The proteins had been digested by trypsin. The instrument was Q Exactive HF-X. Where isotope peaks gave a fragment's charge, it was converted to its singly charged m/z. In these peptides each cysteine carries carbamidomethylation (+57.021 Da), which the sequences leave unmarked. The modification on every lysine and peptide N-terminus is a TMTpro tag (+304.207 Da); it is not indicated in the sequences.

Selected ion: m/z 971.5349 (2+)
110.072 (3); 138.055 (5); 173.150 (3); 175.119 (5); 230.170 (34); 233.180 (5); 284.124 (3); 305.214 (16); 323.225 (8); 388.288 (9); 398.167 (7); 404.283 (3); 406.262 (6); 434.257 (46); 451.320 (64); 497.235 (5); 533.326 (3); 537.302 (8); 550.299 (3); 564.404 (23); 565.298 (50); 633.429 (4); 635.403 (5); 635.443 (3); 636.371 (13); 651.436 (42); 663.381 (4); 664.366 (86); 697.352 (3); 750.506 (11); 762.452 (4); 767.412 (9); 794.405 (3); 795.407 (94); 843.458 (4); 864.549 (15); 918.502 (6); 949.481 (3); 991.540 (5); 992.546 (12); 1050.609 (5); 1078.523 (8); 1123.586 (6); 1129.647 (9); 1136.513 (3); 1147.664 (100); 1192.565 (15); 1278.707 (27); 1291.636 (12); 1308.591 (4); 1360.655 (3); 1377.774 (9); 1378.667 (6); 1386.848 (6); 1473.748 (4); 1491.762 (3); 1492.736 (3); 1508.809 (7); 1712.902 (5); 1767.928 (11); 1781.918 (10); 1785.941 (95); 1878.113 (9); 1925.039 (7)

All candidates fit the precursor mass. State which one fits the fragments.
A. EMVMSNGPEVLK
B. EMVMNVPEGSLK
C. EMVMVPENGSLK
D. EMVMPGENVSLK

D

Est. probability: 99%
Marked peaks: 451.320 y_1 | 564.404 y_2 | 651.436 y_3 | 750.506 y_4 | 864.549 y_5 | 1050.609 y_7 | 1147.664 y_8 | 1278.707 y_9 | 1377.774 y_10 | 1508.809 y_11 | 434.257 b_1 | 565.298 b_2 | 664.366 b_3 | 795.407 b_4 | 949.481 b_6 | 1078.523 b_7 | 1192.565 b_8 | 1291.636 b_9 | 1378.667 b_10 | 1491.762 b_11 | 633.429 y_3-H2O | 1129.647 y_8-H2O | 1360.655 b_10-H2O | 1473.748 b_11-H2O | 406.262 a_1 | 537.302 a_2 | 636.371 a_3 | 767.412 a_4 | 284.124 int PGE | 398.167 int PGEN | 497.235 int PGENV | 305.214 tag ion